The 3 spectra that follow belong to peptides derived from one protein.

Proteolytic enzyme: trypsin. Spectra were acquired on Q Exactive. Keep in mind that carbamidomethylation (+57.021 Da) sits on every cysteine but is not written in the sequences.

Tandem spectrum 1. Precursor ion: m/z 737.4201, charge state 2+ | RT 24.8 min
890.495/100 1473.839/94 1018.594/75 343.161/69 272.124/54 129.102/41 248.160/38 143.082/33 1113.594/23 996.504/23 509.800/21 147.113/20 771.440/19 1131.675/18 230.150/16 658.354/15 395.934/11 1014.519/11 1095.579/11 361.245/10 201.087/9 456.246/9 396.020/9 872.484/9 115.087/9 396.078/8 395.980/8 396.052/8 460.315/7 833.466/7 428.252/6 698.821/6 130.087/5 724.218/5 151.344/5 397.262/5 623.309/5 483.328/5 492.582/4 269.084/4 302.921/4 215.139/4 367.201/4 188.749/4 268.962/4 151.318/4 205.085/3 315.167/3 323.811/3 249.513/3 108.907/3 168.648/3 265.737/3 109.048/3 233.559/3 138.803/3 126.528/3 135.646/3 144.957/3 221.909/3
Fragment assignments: 147.113 = y1+ +K, 248.160 = y2+ +T, 361.245 = y3+ +I, 460.315 = y4+ +V, 833.466 = y8+, 890.495 = y9+ +G, 1018.594 = y10+ +K, 509.800 = y10++, 1131.675 = y11+ +I, 143.082 = b2+ +AA, 272.124 = b3+ +E, 343.161 = b4+ +A, 456.246 = b5+ +I, 1014.519 = b11+, 1113.594 = b12+ +V, 129.102 = y1-H2O+, 130.087 = y1-NH3+, 230.150 = y2-H2O+, 872.484 = y9-H2O+, 996.504 = b11-H2O+, 1095.579 = b12-H2O+, 115.087 = a2+, 315.167 = a4+, 428.252 = a5+, 201.087 = internal AE, 215.139 = internal IT
Possible identities:
- AAEAIKGNTGTVITK | 99%

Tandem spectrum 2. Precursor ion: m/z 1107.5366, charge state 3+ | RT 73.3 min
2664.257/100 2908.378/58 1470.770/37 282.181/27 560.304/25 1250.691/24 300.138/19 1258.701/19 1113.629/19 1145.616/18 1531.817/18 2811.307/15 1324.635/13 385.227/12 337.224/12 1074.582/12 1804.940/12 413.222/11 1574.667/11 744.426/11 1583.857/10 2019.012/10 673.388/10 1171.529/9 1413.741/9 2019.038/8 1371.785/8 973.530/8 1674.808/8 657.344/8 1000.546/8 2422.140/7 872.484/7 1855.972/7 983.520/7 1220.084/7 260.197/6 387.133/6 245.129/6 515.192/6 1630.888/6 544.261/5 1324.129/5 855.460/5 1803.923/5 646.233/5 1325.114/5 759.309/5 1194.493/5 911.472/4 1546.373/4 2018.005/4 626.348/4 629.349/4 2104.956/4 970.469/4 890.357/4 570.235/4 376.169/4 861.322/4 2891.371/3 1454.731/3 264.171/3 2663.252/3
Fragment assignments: 260.197 = y2+ +LK, 560.304 = y5+ +GNE, 673.388 = y6+ +I, 744.426 = y7+ +A, 872.484 = y8+ +Q, 1000.546 = y9+ +Q, 1113.629 = y10+ +L, 1250.691 = y11+ +H, 1413.741 = y12+ +Y, 1470.770 = y13+ +G, 1583.857 = y14+ +I, 2019.038 = y18+, 2664.257 = y24+, 2811.307 = y25+ +F, 2908.378 = y26+ +P, 282.181 = b3+ +IPA, 413.222 = b4+ +M, 657.344 = b6+ +PF, 1171.529 = b11+, 855.460 = y8-NH3+, 983.520 = y9-NH3+, 1324.129 = y24-NH3++, 2891.371 = y26-NH3+, 264.171 = b3-H2O+, 385.227 = a4+, 629.349 = a6+, 245.129 = internal PF, 300.138 = internal PAM, 376.169 = internal MPF, 387.133 = internal PEC, 515.192 = internal PECGA, 544.261 = internal PAMPF, 646.233 = internal PECGAM, 1324.635 = y24-NH3++ M+1
Possible identities:
- IPAMPFPECGAMSQGYIGYHLQQAIGNELK | 99%

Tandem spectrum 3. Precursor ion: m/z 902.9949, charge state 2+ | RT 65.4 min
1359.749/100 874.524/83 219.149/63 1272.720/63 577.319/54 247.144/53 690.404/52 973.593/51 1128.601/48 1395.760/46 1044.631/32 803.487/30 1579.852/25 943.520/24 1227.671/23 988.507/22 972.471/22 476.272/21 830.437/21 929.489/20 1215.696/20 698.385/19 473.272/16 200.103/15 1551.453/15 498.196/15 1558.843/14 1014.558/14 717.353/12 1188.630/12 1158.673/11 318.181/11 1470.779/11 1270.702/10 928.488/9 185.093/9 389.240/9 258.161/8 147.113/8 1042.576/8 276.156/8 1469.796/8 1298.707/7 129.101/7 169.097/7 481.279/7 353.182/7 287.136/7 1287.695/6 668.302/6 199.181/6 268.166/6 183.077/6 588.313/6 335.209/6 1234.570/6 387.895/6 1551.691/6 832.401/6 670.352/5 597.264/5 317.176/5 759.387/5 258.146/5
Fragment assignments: 147.113 = y1+ +K, 276.156 = y2+ +E, 389.240 = y3+ +L, 476.272 = y4+ +S, 577.319 = y5+ +T, 690.404 = y6+ +I, 803.487 = y7+ +I, 874.524 = y8+ +A, 973.593 = y9+ +V, 1044.631 = y10+ +A, 1158.673 = y11+ +N, 1215.696 = y12+ +G, 1272.720 = y13+ +G, 1359.749 = y14+ +S, 1558.843 = y16+ +AQ, 247.144 = b2+ +FV, 318.181 = b3+ +A, 832.401 = b9+, 129.101 = y1-H2O+, 258.146 = y2-H2O+, 1469.796 = y15-H2O+, 1470.779 = y15-NH3+, 219.149 = a2+, 200.103 = internal AQ, 287.136 = internal AQS
Possible identities:
- FVAQSGGNAVAIITSLEK | 99%

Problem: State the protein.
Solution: Carbamate kinase (yqeA, A0A0B7GV03, Treponema phagedenis).

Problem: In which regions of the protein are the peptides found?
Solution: IPAMPFPECGAMSQGYIGYHLQQAIGNELK (69-98), FVAQSGGNAVAIITSLEK (280-297), AAEAIKGNTGTVITK (298-312).

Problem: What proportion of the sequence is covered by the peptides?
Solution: In residues: 63 of 312, or 20%.